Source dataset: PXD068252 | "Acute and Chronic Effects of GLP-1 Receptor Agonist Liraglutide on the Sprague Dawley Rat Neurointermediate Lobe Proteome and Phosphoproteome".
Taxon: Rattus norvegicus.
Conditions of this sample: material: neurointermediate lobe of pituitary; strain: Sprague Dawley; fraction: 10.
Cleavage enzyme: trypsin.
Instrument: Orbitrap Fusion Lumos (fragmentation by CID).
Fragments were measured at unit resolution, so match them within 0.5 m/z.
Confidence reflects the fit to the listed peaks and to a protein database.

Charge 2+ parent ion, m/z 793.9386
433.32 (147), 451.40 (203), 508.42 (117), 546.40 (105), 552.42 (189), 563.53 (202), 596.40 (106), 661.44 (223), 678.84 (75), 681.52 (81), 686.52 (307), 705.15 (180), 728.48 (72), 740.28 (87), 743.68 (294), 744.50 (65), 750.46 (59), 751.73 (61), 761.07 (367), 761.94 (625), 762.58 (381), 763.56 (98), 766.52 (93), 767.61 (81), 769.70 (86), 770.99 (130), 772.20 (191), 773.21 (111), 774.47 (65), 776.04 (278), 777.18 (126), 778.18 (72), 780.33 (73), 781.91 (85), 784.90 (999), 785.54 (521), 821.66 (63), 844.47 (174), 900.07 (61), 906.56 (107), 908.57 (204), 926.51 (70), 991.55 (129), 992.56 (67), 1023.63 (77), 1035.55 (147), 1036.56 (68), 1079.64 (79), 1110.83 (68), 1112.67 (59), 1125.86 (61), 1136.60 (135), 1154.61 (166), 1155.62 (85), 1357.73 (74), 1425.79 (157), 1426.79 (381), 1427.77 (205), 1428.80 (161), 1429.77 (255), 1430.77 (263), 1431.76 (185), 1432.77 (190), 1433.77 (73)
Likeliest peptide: (+304.21)-QYFYETK(+304.21)
Match confidence: 99%
Formula: C63[13C]14H113N11[15N]4O20
Bond coverage: 6 of 6
Measured neutral mass: 1585.863 Da
Fragment annotation: b1 433.32 | y1 451.40 | y2 552.42 | b2 596.40 | y3 681.52 | prec-H2O++ 784.90 | y4 844.47 | b4 906.56 | y5 991.55 | y5 M+1 992.56 | b5 1035.55 | b5 M+1 1036.56 | b6 1136.60 | y6 1154.61 | y6 M+1 1155.62